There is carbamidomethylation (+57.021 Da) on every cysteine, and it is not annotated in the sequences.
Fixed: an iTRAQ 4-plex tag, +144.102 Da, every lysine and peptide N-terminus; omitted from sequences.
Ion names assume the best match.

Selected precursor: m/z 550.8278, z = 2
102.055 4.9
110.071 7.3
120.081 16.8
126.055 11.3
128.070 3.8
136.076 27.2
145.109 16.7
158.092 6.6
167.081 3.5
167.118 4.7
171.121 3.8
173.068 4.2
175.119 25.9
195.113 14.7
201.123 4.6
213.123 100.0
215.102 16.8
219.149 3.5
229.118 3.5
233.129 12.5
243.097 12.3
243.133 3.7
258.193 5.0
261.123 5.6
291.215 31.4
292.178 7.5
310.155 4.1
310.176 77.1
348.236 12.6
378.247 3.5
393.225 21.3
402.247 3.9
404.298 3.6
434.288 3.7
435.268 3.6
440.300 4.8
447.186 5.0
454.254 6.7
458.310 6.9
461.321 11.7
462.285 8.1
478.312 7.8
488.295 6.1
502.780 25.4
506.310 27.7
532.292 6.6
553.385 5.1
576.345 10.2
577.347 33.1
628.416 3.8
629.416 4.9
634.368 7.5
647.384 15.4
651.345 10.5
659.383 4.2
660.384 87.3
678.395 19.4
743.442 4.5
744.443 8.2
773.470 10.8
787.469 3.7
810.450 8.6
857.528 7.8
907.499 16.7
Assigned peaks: 213.123 [y(2) +PP] | 310.176 [y(3) +P] | 292.178 [b(1) +F] | 393.225 [b(2) +T] | 506.310 [b(3) +I] | 577.347 [b(4) +A] | 678.395 [b(5) +T] | 195.113 [y(2)-H2O] | 488.295 [b(3)-H2O] | 660.384 [b(5)-H2O] | 773.470 [b(6)-H2O] | 478.312 [a(3)] | 120.081 [immonium F] | 145.109 [intact tag]
Candidate: FTIATLPPP
Match confidence: 0.99
Runners-up: n/a
Theoretical neutral mass: 1099.6399 Da
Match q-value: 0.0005

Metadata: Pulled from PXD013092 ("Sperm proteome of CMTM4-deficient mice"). Sample species: Mus musculus. Recorded for this sample: material: sperm; itraq mix: Cmtm4 knockout and wild type. Protein digestion was performed with trypsin. Spectra from Q Exactive.